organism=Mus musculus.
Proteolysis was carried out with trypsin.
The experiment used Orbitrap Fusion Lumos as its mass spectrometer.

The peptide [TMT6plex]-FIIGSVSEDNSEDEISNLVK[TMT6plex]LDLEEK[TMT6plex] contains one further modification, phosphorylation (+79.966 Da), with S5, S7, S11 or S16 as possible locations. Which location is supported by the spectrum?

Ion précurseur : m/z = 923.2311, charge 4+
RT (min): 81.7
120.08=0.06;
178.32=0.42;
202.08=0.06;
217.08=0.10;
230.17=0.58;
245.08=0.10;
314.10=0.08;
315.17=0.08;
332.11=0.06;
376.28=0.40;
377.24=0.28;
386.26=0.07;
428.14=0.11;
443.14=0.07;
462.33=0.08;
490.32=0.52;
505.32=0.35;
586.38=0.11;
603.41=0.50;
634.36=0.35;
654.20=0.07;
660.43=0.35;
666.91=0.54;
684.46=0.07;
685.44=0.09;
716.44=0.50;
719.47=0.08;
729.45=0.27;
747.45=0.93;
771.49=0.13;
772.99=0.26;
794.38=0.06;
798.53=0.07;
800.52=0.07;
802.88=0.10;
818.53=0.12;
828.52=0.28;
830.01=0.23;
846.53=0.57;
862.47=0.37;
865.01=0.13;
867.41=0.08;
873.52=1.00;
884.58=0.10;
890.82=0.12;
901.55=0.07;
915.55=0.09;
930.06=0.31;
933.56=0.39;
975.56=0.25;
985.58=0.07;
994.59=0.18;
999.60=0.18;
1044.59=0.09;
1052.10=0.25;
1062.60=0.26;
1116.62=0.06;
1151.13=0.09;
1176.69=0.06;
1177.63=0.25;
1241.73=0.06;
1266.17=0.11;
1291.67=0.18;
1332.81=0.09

Supporting ion data: b(7) at 933.56, b(8) at 1062.60 and b(9) at 1177.63. Fit: S11, not S7. Evidence: y(11)^2 at 873.52, y(12)^2 at 930.06 and y(14)^2 at 1052.10. Fits S11. Does not fit S16. Supporting ion data: b(6) at 846.53, b(7) at 933.56 and b(8) at 1062.60. Fit: S11, not S5. The modification is located at S11, i.e. [TMT6plex]-FIIGSVSEDNS[Phospho]EDEISNLVK[TMT6plex]LDLEEK[TMT6plex].

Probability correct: 99%
Peak assignments: 120.08 is immonium F, 202.08 is int. SN, 217.08 is int. SE, 230.17 is whole tag, 245.08 is int. ED, 314.10 is int. SED-H2O, 315.17 is int. ISN, 332.11 is int. SED, 376.28 is y(1), 377.24 is b(1), 462.33 is a(2), 490.32 is b(2), 505.32 is y(2), 586.38 is int. K[TMT6plex]LD, 603.41 is b(3), 634.36 is y(3), 660.43 is b(4), 666.91 is y(7)^2, 684.46 is int. NLVK[TMT6plex], 685.44 is int. VK[TMT6plex]LD, 716.44 is y(8)^2, 719.47 is a(5), 729.45 is b(5)-H2O, 747.45 is b(5), 772.99 is y(9)^2, 818.53 is a(6), 828.52 is b(6)-H2O, 830.01 is y(10)^2, 846.53 is b(6), 862.47 is y(5), 865.01 is y(11)-NH3^2, 873.52 is y(11)^2, 915.55 is b(7)-H2O, 930.06 is y(12)^2, 933.56 is b(7), 975.56 is y(6), 985.58 is y(13)-H2O^2, 994.59 is y(13)^2, 1044.59 is b(8)-H2O, 1052.10 is y(14)^2, 1062.60 is b(8), 1116.62 is y(15)^2, 1151.13 is y(16)-H3PO4^2, 1177.63 is b(9), 1291.67 is b(10), 1332.81 is y(7)